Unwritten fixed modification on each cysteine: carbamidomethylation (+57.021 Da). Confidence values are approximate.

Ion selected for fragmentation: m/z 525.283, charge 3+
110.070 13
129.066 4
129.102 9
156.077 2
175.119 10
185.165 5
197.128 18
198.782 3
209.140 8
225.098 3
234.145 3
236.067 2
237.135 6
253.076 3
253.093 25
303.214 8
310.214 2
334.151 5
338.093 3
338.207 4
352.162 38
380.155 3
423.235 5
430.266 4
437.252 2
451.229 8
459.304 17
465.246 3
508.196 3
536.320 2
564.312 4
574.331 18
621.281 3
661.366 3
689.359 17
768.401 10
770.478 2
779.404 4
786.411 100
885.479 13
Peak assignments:
ion	m/z
y1 +R	175.119
y2 +K	303.214
y4 +GV	459.304
y5 +D	574.331
y7 +PD	786.411
b3 +(-17.03)-QII	338.207
b6 +VDH	689.359
b8 +VP	885.479
y7-H2O	768.401
a2	197.128
a3	310.214
a6	661.366
internal HV-CO	209.140
internal DH-CO	225.098
internal HV	237.135
internal DH	253.093
internal VDH	352.162
internal VDHV	451.229
internal IVDH	465.246
Imm-H	110.070
Sequences that fit:
1) (-17.03)-QIIVDHVPDDGVKR - 99%
Modified residues: cyclisation to pyroglutamate on the N-terminus | Calculated monoisotopic mass: 1572.8260 Da

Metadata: Organism(s): Schistosoma mansoni. Sample details: material: esophageal fragment; time: adult, 45 days after mouse infection. Protein cleavage by trypsin.